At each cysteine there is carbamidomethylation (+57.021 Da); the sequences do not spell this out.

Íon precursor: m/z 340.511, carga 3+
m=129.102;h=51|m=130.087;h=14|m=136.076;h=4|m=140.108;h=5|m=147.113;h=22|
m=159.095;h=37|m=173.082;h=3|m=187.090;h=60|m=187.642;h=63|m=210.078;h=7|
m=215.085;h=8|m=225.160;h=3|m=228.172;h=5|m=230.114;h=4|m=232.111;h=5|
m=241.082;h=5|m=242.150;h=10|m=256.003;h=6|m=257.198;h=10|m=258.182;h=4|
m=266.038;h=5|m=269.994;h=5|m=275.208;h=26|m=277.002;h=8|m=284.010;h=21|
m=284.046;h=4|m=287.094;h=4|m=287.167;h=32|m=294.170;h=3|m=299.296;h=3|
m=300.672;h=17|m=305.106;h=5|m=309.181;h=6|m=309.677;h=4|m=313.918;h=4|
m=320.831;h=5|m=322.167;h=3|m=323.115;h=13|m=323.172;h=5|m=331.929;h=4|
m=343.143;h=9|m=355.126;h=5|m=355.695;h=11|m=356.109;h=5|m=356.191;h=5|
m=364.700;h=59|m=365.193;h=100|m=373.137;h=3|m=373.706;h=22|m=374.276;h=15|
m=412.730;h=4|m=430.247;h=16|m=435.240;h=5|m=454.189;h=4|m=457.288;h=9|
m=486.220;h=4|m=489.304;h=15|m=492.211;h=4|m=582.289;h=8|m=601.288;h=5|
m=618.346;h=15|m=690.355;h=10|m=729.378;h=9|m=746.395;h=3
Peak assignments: y1 +K = 147.11, y2 +K = 275.21, y3 +V = 374.28, y3(2+) = 187.64, y4 +D = 489.30, y5 +E = 618.35, y5(2+) = 309.68, y6(2+) +Q = 373.71, y7(2+) +L = 430.25, y7(3+) = 287.17, y1-H2O = 129.10, y1-NH3 = 130.09, y2-H2O = 257.20, y2-NH3 = 258.18, y5-H2O(2+) = 300.67, y6-NH3 = 729.38, y6-H2O(2+) = 364.70, y6-NH3(2+) = 365.19, VK internal = 228.17, LQ internal = 242.15, QED-H2O internal = 355.13, QED internal = 373.14, LQED internal = 486.22
Peptide: CLQEDVKK (prob. 99%)
Chemical formula: C42H74N12O15S | Calculated mass: 1018.5117 Da | Intensity explained: 61% | Protein: HAUS augmin-like complex subunit 1 (HAUS1, Q96CS2) | Residues: 156-163 | Precursor neutral mass: 1018.511 Da

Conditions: Organism(s): Homo sapiens. Protease used: trypsin. For these spectra the fragmentation method was HCD.